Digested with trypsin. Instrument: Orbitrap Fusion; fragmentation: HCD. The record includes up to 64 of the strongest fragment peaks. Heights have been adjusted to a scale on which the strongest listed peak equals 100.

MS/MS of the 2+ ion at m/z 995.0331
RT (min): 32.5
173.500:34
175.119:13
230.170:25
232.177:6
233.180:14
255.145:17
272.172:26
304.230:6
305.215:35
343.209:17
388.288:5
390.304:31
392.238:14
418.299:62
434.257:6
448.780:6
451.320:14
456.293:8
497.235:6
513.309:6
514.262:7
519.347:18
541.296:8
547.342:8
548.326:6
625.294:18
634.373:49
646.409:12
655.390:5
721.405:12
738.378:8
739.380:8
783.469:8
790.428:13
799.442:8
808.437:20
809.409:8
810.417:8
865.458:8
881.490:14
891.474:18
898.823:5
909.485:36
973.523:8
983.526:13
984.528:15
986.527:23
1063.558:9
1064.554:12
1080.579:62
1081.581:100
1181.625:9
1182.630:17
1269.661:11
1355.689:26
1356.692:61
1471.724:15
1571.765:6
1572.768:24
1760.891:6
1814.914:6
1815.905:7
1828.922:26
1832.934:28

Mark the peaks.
{"175.119": "y1", "272.172": "y2", "343.209": "y3", "456.293": "y4", "655.390": "y6", "799.442": "y8", "983.526": "y10", "1080.579": "y11", "1181.625": "y12", "1355.689": "y14", "1571.765": "y16", "418.299": "b1", "519.347": "b2", "634.373": "b3", "721.405": "b4", "808.437": "b5", "909.485": "b6", "255.145": "y2-17", "1063.558": "y11-17", "790.428": "b5-18", "891.474": "b6-18", "390.304": "a1", "881.490": "a6", "986.527": "prec-17^2+", "497.235": "internal PPSGSA", "305.215": "tag ion", "984.528": "y10 M+1", "1064.554": "y11-17 M+1"}

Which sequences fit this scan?
[TMTpro]-LTDSSTPPSGSAQIAPR, near certain, 99%

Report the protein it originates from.
Myotubularin (Mtm1, Q6AXQ4), residues 581 to 597.

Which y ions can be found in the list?
y1, y2, y3, y4, y6, y8, y10, y11, y12, y14 and y16.

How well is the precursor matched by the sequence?
The expected m/z is 995.0322, making the error +0.9 ppm.

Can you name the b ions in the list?
b1, b2, b3, b4, b5 and b6.